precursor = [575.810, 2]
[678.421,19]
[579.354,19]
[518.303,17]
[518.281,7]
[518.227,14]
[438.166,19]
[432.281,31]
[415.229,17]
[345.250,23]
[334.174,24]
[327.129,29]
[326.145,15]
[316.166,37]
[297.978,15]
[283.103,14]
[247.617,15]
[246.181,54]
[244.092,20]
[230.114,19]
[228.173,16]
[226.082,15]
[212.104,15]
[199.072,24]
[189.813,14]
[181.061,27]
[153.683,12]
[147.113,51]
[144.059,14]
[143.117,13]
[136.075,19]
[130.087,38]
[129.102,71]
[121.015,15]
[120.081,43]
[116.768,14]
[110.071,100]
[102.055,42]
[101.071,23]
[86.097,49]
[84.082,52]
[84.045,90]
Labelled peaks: [(147.113, "y(1)+"), (246.181, "y(2)+"), (345.250, "y(3)+"), (432.281, "y(4)+"), (579.354, "y(5)+"), (678.421, "y(6)+"), (244.092, "b(2)+"), (129.102, "y(1)-H2O+"), (130.087, "y(1)-NH3+"), (228.173, "y(2)-H2O+"), (226.082, "b(2)-H2O+"), (327.129, "b(3)-H2O+"), (102.055, "a(1)+"), (316.166, "internal-VFS-H2O"), (334.174, "internal-VFS"), (84.045, "immonium E-H2O"), (84.082, "immonium K-NH3"), (101.071, "immonium Q"), (120.081, "immonium F")]
Ranked matches:
* ENTQVFSVVK (confidence 99%)
Calculated monoisotopic mass: 1149.6030 Da
Matched intensity: 60%
Cleavages seen: 7 of 9
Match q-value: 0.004
Protein match: Granzyme-like protein 2 (Mcpt10, Q06606)
Protein positions: 84-93
Precursor neutral mass: 1149.605 Da

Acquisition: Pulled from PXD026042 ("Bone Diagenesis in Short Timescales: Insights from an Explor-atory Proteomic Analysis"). Sample source (organism): Rattus rattus. Bone decalcified in 10% formic acid; the insoluble pellet was extracted with guanidine hydrochloride, buffer-exchanged, reduced, alkylated, trypsin-digested and C18-desalted; nanoLC-MS/MS on a Q Exactive Plus with a top-10 DDA method. Experimental condition: material: limb bone; extract: acid-insoluble guanidine hydrochloride extract. Proteins were proteolysed with trypsin.